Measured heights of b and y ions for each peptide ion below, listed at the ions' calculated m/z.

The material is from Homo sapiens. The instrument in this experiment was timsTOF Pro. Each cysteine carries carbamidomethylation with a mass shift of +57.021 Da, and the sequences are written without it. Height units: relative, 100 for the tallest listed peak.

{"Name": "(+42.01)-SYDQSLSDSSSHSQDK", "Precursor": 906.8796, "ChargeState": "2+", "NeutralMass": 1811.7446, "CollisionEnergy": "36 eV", "msms": [[390.20,100,"y3"],[614.29,73,"y5"],[875.39,70,"y8"],[938.37,47,"b8"],[1405.62,39,"y13"]]}

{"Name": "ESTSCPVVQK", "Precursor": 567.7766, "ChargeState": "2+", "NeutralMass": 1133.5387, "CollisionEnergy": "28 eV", "msms": [[275.17,43,"y2"],[374.24,56,"y3"],[473.31,53,"y4"],[565.19,47,"b5"],[570.36,100,"y5"],[730.39,36,"y6"],[761.31,27,"b7"],[817.42,59,"y7"],[860.38,19,"b8"],[918.47,68,"y8"],[1005.50,21,"y9"]]}

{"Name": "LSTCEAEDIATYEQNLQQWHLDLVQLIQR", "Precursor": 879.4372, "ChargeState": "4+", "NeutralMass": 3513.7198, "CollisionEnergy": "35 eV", "msms": [[591.24,16,"b5"],[657.40,47,"y5"],[662.28,55,"b6"],[710.91,27,"y11(2+)"],[774.94,59,"y12(2+)"],[838.97,100,"y13(2+)"],[895.51,45,"y14(2+)"],[906.35,22,"b8"],[984.58,18,"y8"],[1016.56,40,"y16(2+)"],[1019.43,47,"b9"],[1081.08,38,"y17(2+)"],[1090.47,31,"b10"],[1162.61,53,"y18(2+)"],[1234.73,31,"y10"]]}

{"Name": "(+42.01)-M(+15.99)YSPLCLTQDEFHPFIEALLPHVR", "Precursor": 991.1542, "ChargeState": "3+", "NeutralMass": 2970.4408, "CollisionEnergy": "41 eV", "msms": [[353.12,85,"b2"],[440.15,90,"b3"],[508.30,53,"y4"],[621.38,100,"y5"],[650.29,55,"b5"],[810.32,31,"b6"],[934.55,26,"y8"],[974.51,26,"y16(2+)"],[1024.45,41,"b8"],[1119.50,62,"b18(2+)"],[1161.59,85,"y19(2+)"],[1266.66,45,"y21(2+)"],[1310.17,37,"y22(2+)"],[1391.70,38,"y23(2+)"]]}